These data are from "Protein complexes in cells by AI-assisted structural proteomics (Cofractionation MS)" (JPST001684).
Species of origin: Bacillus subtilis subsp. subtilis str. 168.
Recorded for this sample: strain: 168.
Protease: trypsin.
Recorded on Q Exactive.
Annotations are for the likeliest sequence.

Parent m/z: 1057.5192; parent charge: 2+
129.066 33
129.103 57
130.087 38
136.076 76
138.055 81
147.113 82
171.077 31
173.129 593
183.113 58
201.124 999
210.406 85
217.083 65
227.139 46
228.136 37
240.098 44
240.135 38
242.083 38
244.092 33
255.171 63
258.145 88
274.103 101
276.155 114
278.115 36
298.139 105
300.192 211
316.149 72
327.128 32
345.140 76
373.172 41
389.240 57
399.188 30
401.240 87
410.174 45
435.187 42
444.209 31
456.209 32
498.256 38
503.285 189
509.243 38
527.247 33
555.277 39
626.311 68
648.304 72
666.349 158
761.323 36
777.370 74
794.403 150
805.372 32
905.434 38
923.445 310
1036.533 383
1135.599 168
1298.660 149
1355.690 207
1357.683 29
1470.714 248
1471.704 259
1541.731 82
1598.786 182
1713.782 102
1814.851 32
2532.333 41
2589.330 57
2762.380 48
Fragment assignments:
147.11	y1
276.16	y2
389.24	y3
503.29	y4
666.35	y5
794.40	y6
923.45	y7
1036.53	y8
1135.60	y9
1298.66	y10
1355.69	y11
1470.71	y12
1541.73	y13
1598.79	y14
1713.78	y15
1814.85	y16
201.12	b2
300.19	b3
401.24	b4
129.10	y1-H2O
130.09	y1-NH3
258.15	y2-H2O
777.37	y6-NH3
905.43	y7-H2O
183.11	b2-H2O
498.26	b5-H2O
555.28	b6-H2O
626.31	b7-H2O
173.13	a2
129.07	int(GA)
217.08	int(TD)
228.14	int(NI)
244.09	int(DGA)
274.10	int(TDG)
278.12	int(YN)
298.14	int(VTD-H2O)
316.15	int(VTD)
345.14	int(TDGA)
373.17	int(VTDG)
435.19	int(N(+0.98)GYV)
136.08	immonium Y
Candidate: SLVTDGAN(+0.98)GYVIEQYNIEK (almost certain)
Modifications: deamidation on N8 | Elemental formula: C93H144N22O34 | Precursor mass error: +1.1 ppm | Backbone bonds with an ion: 17 of 18 | Protein match: Poly(glycerol-phosphate) alpha-glucosyltransferase (tagE, P13484) | Location: 459-477 | Taxon: Bacillus subtilis | Neutral mass: 2113.024 Da